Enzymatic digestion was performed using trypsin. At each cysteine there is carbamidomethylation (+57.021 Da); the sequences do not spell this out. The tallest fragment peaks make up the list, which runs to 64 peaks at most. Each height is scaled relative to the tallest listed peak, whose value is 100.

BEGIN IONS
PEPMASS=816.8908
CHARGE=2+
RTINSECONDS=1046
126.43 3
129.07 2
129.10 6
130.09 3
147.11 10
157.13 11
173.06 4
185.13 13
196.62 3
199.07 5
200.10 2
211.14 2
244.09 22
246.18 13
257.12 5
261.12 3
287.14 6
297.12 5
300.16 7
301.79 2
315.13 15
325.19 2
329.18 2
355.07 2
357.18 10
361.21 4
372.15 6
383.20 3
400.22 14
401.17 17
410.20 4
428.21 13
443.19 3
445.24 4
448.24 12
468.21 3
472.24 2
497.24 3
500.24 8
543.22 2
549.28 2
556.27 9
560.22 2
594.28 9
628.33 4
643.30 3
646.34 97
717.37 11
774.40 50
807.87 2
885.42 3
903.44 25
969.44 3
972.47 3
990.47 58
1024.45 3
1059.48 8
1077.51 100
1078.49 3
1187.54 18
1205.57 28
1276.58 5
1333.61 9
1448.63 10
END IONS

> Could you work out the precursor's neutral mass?
Computed: 1631.767 Da. Method: (m/z − 1.00728) × 2.

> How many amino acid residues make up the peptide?
A total of 17 residues.

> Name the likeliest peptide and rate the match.
LADGAQSSEGAPTSDVK
Match confidence: 0.99
Competing matches: -

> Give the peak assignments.
147.11 (y1); 246.18 (y2); 361.21 (y3); 448.24 (y4); 549.28 (y5); 646.34 (y6); 717.37 (y7); 774.40 (y8); 903.44 (y9); 990.47 (y10); 1077.51 (y11); 1205.57 (y12); 1333.61 (y14); 1448.63 (y15); 185.13 (b2); 300.16 (b3); 357.18 (b4); 428.21 (b5); 556.27 (b6); 643.30 (b7); 129.10 (y1-H2O); 130.09 (y1-NH3); 628.33 (y6-H2O); 885.42 (y9-H2O); 972.47 (y10-H2O); 1059.48 (y11-H2O); 1187.54 (y12-H2O); 594.28 (y12-H2O++); 410.20 (b5-H2O); 969.44 (b11-H2O); 157.13 (a2); 329.18 (a4); 400.22 (a5); 129.07 (int(GA)); 173.06 (int(DG)); 200.10 (int(AQ)); 244.09 (int(ADG)); 257.12 (int(GAQ)); 287.14 (int(AQS)); 315.13 (int(ADGA)); 372.15 (int(DGAQ)); 401.17 (int(PTSD)); 500.24 (int(PTSDV))

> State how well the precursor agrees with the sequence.
The calculated m/z comes out at 816.8892, for an error of +2.0 ppm.

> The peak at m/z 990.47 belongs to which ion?
m/z 990.47 is identified as y10, representing the last 10 residues (SEGAPTSDVK), charge 1+.

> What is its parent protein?
Nucleolar complex-associated protein 3 (SMACR_06481, A0A8S8ZQQ2), residues 11 to 27.